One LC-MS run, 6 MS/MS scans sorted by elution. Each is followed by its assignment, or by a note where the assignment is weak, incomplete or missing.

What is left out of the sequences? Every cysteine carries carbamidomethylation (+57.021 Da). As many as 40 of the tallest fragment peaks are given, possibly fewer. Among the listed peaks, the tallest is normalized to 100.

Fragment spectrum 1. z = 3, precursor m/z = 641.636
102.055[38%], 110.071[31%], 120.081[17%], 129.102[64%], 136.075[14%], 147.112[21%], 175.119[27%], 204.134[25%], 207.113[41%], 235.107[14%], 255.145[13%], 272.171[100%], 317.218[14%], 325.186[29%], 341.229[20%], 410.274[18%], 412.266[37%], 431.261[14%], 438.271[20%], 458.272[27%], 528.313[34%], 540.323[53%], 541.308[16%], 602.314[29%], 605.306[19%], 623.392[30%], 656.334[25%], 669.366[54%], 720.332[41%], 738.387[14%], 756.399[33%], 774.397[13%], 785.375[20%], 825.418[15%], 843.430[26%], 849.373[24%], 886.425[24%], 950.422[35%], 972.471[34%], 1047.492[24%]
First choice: RLAAQESSETEDM(ox)SVPR with an M+1 precursor - very strong
Cleavages seen: 13 of 16; Residues whose order the peaks leave open: R1-A3, S14-V15
Annotated peaks: 102.055 [Imm-E], 175.119 [y1+], 255.145 [y2-NH3+], 272.171 [y2+], 341.229 [b3+], 412.266 [b4+], 458.272 [y4+], 540.323 [b5+], 541.308 [y5-CH4SO+], 605.306 [y5+], 656.334 [y6-CH4SO+], 669.366 [b6+], 720.332 [y6+], 738.387 [b7-H2O+], 756.399 [b7+], 785.375 [y7-CH4SO+], 825.418 [b8-H2O+], 843.430 [b8+], 849.373 [y7+], 886.425 [y8-CH4SO+], 950.422 [y8+], 972.471 [b9+]

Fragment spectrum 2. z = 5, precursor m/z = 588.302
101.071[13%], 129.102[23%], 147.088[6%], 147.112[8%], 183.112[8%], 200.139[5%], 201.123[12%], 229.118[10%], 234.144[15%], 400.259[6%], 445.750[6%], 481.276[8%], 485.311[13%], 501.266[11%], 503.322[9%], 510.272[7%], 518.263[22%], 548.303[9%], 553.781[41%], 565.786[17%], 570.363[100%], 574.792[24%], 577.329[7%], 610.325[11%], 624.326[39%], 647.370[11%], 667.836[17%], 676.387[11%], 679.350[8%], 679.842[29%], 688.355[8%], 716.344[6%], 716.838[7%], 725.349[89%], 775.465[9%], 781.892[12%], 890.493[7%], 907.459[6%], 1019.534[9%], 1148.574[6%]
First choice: KALQ(deam)EAHQQALDDLQVEEDKVNSLSK - weak; or KALQEAHQ(deam)QALDDLQVEEDKVNSLSK - weak; or KALQEAHQQ(deam)ALDDLQVEEDKVNSLSK - very weak
The doubt is over which residue is modified.
Annotated peaks (top candidate): 101.071 [Imm-Q], 129.102 [y1-H2O+], 147.112 [y1+], 183.112 [b2-NH3+], 200.139 [b2+], 201.123 [internal-SL], 229.118 [internal-LD], 234.144 [y2+], 445.750 [y8++], 501.266 [y9-H2O++], 510.272 [y9++], 518.263 [b9++], 548.303 [y5+], 553.781 [b10++], 565.786 [y10-H2O++], 574.792 [y10++], 610.325 [b11++], 624.326 [y11++], 647.370 [y6+], 667.836 [b12++], 679.350 [y12-H2O++], 679.842 [y12-NH3++], 688.355 [y12++], 716.344 [b13-H2O++], 716.838 [b13-NH3++], 725.349 [b13++], 775.465 [y7+], 781.892 [b14++], 890.493 [y8+], 907.459 [b8+], 1019.534 [y9+], 1148.574 [y10+]

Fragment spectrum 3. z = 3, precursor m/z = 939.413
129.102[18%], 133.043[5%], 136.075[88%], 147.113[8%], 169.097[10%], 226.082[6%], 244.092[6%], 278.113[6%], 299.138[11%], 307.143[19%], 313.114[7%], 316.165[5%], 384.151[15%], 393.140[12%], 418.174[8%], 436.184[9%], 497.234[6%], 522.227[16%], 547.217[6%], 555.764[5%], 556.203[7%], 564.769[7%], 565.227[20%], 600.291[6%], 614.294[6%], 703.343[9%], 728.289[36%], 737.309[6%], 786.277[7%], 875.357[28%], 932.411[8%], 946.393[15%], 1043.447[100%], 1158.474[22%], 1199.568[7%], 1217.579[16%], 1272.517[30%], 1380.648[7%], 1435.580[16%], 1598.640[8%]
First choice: ENSALKECLTAYYNDPAFYEECK with an M+1 precursor - very strong
Cleavages seen: 14 of 22; Residues whose order the peaks leave open: E1-N2, S3-C8, L9-A11
Annotated peaks: 129.102 [y1-H2O+], 133.043 [Imm-C(cam)], 136.075 [Imm-Y], 147.113 [y1+], 169.097 [internal-PA], 226.082 [b2-H2O+], 244.092 [b2+], 278.113 [internal-YN], 307.143 [y2+], 313.114 [b3-H2O+], 316.165 [internal-PAF], 384.151 [b4-H2O+], 393.140 [internal-YND], 418.174 [y3-H2O+], 436.184 [y3+], 497.234 [b5-H2O+], 522.227 [y8++], 547.217 [y4-H2O+], 556.203 [internal-YYND], 564.769 [b10-H2O++], 565.227 [y4+], 600.291 [b11-H2O++], 728.289 [y5+], 737.309 [internal-PAFYEE], 875.357 [y6+], 932.411 [b8+], 946.393 [y7+], 1043.447 [y8+], 1158.474 [y9+], 1199.568 [b11-H2O+], 1217.579 [b11+], 1272.517 [y10+], 1380.648 [b12+], 1435.580 [y11+], 1598.640 [y12+]

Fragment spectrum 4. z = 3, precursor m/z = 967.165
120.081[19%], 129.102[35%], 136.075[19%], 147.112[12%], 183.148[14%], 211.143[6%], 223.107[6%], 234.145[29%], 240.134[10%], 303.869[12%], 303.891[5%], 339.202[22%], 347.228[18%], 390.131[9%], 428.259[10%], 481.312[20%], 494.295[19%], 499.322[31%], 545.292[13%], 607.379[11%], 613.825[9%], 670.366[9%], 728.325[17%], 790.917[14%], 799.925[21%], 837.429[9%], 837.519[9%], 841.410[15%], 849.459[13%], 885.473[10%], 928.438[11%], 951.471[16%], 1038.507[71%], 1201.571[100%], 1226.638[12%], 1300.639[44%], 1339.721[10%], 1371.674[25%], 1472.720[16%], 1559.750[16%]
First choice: KEKIPLQMEELSTAVYSNDDLFISK with an M+1 precursor - very strong
Cleavages seen: 16 of 24; Residues whose order the peaks leave open: K1-I4, P5-Q7, M8-E10
Annotated peaks: 120.081 [Imm-F], 129.102 [y1-H2O+], 136.075 [Imm-Y], 147.112 [y1+], 183.148 [internal-IP-CO], 211.143 [internal-IP], 234.145 [y2+], 240.134 [b2-H2O+], 339.202 [internal-PLQ], 347.228 [y3+], 390.131 [internal-MEE], 481.312 [b4-H2O+], 494.295 [y4+], 499.322 [b4+], 607.379 [y5+], 613.825 [b10++], 670.366 [b11++], 728.325 [internal-PLQMEE], 790.917 [b14-H2O++], 799.925 [b14++], 837.429 [y7+], 837.519 [b7+], 849.459 [b15++], 951.471 [y8+], 1038.507 [y9+], 1201.571 [y10+], 1226.638 [b10+], 1300.639 [y11+], 1339.721 [b11+], 1371.674 [y12+], 1472.720 [y13+], 1559.750 [y14+]

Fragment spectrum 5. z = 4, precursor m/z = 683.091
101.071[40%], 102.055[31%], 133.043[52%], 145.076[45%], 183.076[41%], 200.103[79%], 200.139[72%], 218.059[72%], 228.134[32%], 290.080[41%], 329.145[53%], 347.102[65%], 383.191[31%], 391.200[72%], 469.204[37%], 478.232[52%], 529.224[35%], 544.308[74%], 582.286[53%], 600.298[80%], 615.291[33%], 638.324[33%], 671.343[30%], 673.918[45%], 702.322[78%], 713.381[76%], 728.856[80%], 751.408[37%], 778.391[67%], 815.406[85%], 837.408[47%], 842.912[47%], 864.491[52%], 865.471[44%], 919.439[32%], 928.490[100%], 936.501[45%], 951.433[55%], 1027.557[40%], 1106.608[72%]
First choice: AQELSALLGCEVDADQVILSHSPM(ox)K with an M+2 precursor - strong
Cleavages seen: 16 of 24; Residues whose order the peaks leave open: A1-Q2, L4-A6, G9-C10, A14-Q16, P23-K25
Annotated peaks: 101.071 [Imm-Q], 102.055 [Imm-E], 133.043 [Imm-C(cam)], 183.076 [b2-NH3+], 200.103 [b2+], 200.139 [internal-QV-CO], 218.059 [internal-GC], 228.134 [internal-QV], 290.080 [internal-CE], 329.145 [b3+], 347.102 [internal-GCE], 391.200 [y3+], 478.232 [y4+], 582.286 [b6-H2O+], 600.298 [b6+], 615.291 [y5+], 638.324 [y6-CH4SO+], 671.343 [y12++], 702.322 [y6+], 713.381 [b7+], 728.856 [y13++], 751.408 [y7-CH4SO+], 778.391 [y14++], 815.406 [y7+], 842.912 [y15++], 864.491 [y8-CH4SO+], 865.471 [b9-H2O+], 919.439 [y17-CH4SO++], 928.490 [y8+], 951.433 [y17++], 1027.557 [y9+]

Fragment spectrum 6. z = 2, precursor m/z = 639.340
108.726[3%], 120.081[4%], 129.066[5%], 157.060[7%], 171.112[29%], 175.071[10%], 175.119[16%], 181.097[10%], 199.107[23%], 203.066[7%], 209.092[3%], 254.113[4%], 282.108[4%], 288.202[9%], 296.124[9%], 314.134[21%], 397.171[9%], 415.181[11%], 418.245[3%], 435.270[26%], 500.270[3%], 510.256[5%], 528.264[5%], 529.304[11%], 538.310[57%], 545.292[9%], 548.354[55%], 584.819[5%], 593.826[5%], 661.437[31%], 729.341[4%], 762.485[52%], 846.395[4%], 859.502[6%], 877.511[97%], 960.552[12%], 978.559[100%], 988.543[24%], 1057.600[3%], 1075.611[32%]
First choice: N(deam)SPTDTILFIR - strong
Cleavages seen: 9 of 10; Residues whose order the peaks leave open: N1-S2
Annotated peaks: 120.081 [Imm-F], 171.112 [internal-PT-CO], 175.071 [a2+], 175.119 [y1+], 181.097 [internal-PT-H2O], 199.107 [internal-PT], 203.066 [b2+], 282.108 [b3-H2O+], 288.202 [y2+], 296.124 [internal-PTD-H2O], 314.134 [internal-PTD], 415.181 [internal-PTDT], 418.245 [y3-NH3+], 435.270 [y3+], 528.264 [internal-PTDTI], 529.304 [y9-H2O++], 538.310 [y9++], 548.354 [y4+], 661.437 [y5+], 762.485 [y6+], 859.502 [y7-H2O+], 877.511 [y7+], 960.552 [y8-H2O+], 978.559 [y8+], 1057.600 [y9-H2O+], 1075.611 [y9+]

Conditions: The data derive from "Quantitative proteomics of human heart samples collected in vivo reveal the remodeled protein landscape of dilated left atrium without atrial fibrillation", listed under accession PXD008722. Organism(s): Homo sapiens. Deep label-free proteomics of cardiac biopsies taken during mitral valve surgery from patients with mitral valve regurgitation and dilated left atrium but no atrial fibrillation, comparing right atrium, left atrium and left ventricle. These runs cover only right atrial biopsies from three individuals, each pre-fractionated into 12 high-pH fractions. Proteins were subjected to digestion with trypsin. Instrument used: Q Exactive. Fragmentation used: HCD.